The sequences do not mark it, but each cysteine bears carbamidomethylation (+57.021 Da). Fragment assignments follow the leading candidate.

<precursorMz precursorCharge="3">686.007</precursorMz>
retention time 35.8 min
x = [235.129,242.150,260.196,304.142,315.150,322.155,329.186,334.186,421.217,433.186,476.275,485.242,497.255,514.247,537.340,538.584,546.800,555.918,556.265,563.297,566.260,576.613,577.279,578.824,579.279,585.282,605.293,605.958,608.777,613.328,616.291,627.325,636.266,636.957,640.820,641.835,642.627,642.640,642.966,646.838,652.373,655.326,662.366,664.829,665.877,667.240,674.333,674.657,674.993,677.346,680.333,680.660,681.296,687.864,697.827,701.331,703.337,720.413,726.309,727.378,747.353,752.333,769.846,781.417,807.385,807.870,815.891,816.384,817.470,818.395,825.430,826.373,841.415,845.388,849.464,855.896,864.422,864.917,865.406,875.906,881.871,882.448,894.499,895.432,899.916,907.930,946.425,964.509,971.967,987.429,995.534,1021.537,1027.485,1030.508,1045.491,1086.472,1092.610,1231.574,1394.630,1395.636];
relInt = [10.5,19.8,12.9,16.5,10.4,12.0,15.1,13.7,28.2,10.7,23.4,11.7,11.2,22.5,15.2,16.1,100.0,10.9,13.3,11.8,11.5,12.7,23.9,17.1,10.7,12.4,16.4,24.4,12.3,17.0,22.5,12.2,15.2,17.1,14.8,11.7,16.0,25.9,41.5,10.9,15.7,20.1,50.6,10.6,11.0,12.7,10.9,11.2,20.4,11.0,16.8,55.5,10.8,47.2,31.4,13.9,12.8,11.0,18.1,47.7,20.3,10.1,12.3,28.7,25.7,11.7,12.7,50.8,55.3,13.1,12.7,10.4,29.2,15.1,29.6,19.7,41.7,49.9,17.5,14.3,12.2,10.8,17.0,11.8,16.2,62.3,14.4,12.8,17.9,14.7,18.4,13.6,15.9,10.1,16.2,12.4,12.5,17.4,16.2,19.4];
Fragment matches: 260.196 [y2 +LK] | 476.275 [y4 +DT] | 613.328 [y5 +H] | 727.378 [y6 +N] | 841.415 [y7 +N] | 421.217 [y7++] | 1027.485 [y9 +GE] | 514.247 [y9++] | 1231.574 [y11 +GF] | 616.291 [y11++] | 1394.630 [y12 +Y] | 697.827 [y12++] | 747.353 [y13++ +V] | 815.891 [y14++ +H] | 864.422 [y15++ +P] | 576.613 [y15+++] | 907.930 [y16++ +S] | 971.967 [y17++ +Q] | 242.150 [b2 +LQ] | 329.186 [b3 +S] | 563.297 [b5 +PH] | 662.366 [b6 +V] | 825.430 [b7 +Y] | 882.448 [b8 +G] | 579.279 [y10-NH3++] | 807.385 [y14-NH3++] | 855.896 [y15-NH3++] | 946.425 [b17-H2O++] | 680.333 [prec-NH3+++] | 304.142 [internal SPH-H2O] | 322.155 [internal SPH] | 497.255 [internal PHVY] | 864.917 [y15++ isotope] | 1395.636 [y12 isotope]
Match: LQSPHVYGFGENNHDTLK
Confidence in the match: 0.99
PTMs: none | Chemical formula: C91H134N26O29 | Theoretical neutral mass: 2054.9810 Da | Intensity explained: 39% | Backbone bonds with an ion: 14 of 17 | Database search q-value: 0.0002 | Residues the ladder does not order: G10-E11, D15-T16, L17-K18
Probable second peptide in the scan: YDPTIEDVYKK [z=2] - 537.340 [y4] | 652.373 [y5] | 781.417 [y6] | 894.499 [y7]

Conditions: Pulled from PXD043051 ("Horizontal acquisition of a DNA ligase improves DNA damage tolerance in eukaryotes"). Sample organism: Adineta vaga. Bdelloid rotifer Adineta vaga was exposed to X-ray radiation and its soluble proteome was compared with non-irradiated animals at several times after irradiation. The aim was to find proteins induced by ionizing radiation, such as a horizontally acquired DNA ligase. Sample details: material: whole animal soluble protein extract. The peptides come from proteins digested with trypsin. Source instrument: timsTOF Pro.